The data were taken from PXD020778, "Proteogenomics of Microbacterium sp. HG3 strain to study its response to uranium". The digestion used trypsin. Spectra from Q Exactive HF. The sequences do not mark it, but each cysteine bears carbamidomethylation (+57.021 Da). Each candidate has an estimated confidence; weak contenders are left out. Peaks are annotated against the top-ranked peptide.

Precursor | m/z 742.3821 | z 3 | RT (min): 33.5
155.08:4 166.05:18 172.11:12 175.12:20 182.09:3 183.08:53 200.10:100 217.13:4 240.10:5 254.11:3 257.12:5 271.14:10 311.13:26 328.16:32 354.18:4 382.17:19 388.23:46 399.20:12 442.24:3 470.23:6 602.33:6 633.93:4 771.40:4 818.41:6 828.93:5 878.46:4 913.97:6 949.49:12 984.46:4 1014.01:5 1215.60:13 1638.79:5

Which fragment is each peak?
mz,ion
175.12,y1 +R
388.23,y4 +AAA
602.33,y6 +VD
818.41,y8 +SE
1215.60,y13
771.40,y16^2+ +AVR
828.93,y17^2+ +D
878.46,y18^2+ +V
913.97,y19^2+ +A
949.49,y20^2+ +A
200.10,b2 +AQ
328.16,b3 +Q
399.20,b4 +A
470.23,b5 +A
1638.79,y17-18
182.09,b2-18
183.08,b2-17
311.13,b3-17
382.17,b4-17
172.11,a2
442.24,a5
155.08,internal-PG
257.12,internal-QQ
271.14,internal-QAA

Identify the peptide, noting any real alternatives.
AQQAAVDAVRPGATASEVDAAAR
Confidence: confident, 99%

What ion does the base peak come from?
That's b2 at m/z 200.10, in other words the first 2 residues (AQ), charge 1+.

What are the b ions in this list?
b2, b3, b4 and b5.

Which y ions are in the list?
y1, y4, y6, y8, y13, y16, y17, y18, y19 and y20.

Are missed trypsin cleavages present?
None were missed.